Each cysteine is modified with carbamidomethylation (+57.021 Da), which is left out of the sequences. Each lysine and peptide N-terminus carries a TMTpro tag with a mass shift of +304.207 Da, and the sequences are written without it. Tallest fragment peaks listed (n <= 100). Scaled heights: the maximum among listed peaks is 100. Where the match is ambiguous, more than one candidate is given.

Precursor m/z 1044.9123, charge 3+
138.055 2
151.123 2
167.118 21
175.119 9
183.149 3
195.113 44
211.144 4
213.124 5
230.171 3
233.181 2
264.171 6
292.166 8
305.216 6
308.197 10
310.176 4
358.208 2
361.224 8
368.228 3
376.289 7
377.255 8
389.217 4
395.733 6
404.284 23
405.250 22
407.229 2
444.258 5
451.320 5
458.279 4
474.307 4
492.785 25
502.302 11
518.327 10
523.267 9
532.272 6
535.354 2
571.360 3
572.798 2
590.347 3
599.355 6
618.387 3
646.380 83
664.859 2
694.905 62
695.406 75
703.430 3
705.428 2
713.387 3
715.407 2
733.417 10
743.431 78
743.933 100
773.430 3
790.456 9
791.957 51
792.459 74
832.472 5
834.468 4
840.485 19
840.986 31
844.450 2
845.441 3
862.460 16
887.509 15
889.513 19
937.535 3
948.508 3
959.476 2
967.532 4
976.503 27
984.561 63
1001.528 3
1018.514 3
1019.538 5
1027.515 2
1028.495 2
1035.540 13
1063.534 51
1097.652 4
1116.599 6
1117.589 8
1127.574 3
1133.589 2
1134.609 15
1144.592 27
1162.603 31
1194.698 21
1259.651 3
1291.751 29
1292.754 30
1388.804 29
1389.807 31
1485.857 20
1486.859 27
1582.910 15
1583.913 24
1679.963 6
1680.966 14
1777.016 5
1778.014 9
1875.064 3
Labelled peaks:
175.119  y1
790.456  y7
395.733  y7++
887.509  y8
444.258  y8++
984.561  y9
492.785  y9++
1097.652  y10
1194.698  y11
1291.751  y12
1388.804  y13
694.905  y13++
1485.857  y14
743.431  y14++
1582.910  y15
791.957  y15++
1679.963  y16
840.485  y16++
1777.016  y17
937.535  y18++
404.284  b1
518.327  b2
646.380  b3
733.417  b4
862.460  b5
976.503  b6
1063.534  b7
1162.603  b8
1259.651  b9
368.228  y3-NH3
773.430  y7-NH3
967.532  y9-NH3
715.407  b4-H2O
844.450  b5-H2O
959.476  b6-NH3
1144.592  b8-H2O
376.289  a1
618.387  a3
834.468  a5
948.508  a6
1035.540  a7
1134.609  a8
167.118  int(PP-CO)
183.149  int(PL-CO)
195.113  int(PP)
211.144  int(PL)
292.166  int(PPP)
308.197  int(PPL)
389.217  int(PPPP)
405.250  int(PPPL)
502.302  int(PPPPL)
599.355  int(PPPPPL)
305.216  whole tag
695.406  y13++ isotope
743.933  y14++ isotope
792.459  y15++ isotope
840.986  y16++ isotope
1292.754  y12 isotope
1389.807  y13 isotope
1486.859  y14 isotope
1583.913  y15 isotope
1778.014  y17 isotope
Candidate peptides:
- VNQSENSVPPPPPPPPPLPPPPPNPIR: 0.99
Mass error: +1.9 ppm | Explained intensity: 89% | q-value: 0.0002 | Protein match: Shootin-1 (SHTN1, A0MZ66) | Species: Homo sapiens | Order not shown by the fragments: P21-I26

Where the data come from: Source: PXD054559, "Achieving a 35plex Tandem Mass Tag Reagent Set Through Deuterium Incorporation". Material from Homo sapiens was analysed. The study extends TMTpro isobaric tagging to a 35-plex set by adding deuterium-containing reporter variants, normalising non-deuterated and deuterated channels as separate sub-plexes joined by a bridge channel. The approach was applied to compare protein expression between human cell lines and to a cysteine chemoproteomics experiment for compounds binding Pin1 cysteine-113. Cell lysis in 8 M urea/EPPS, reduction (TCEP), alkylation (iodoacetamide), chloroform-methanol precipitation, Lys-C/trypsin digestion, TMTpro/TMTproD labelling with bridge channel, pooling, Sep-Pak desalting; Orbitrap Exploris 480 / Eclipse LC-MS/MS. Conditions of this sample: material: cells. The protein sample was treated with trypsin for digestion. The fragmentation method was HCD.